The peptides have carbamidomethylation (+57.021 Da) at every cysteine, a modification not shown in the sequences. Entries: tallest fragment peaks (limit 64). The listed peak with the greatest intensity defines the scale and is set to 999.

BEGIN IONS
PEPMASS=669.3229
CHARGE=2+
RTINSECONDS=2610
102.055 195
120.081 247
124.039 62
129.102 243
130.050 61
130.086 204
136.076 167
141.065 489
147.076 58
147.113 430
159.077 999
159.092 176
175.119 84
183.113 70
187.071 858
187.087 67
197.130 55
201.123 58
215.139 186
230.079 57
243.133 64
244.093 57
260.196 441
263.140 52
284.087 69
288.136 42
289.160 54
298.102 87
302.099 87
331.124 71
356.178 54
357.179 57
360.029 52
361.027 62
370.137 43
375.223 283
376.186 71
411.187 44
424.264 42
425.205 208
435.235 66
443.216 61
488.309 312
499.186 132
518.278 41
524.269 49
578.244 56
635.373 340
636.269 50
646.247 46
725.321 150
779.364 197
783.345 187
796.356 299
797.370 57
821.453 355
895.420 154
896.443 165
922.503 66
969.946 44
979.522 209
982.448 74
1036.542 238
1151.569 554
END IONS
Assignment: GEDGGTWFLDLK
Confidence: firm
Modifications: none | Monoisotopic mass: 1336.6299 Da | Explained intensity: 62% | Bond coverage: 10 of 11 | Protein match: Hydroxysteroid dehydrogenase-like protein 2 (HSDL2, Q6YN16) | Protein's organism: Homo sapiens | Observed mass: 1336.631 Da
Peak labels:
159.077 a2
187.071 b2
1151.569 y10
260.196 y2
147.113 y1
821.453 y6
635.373 y5
488.309 y4
375.223 y3
120.081 imm. F
129.102 y1-H2O
1036.542 y9
979.522 y8
130.086 y1-NH3
102.055 imm. E
159.092 imm. W
302.099 b3
331.124 internal DGGT
376.186 internal FLD
284.087 b3-H2O
922.503 y7
230.079 internal DGG
288.136 internal TW

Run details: Taxon: Homo sapiens. Precursor fragmentation: HCD.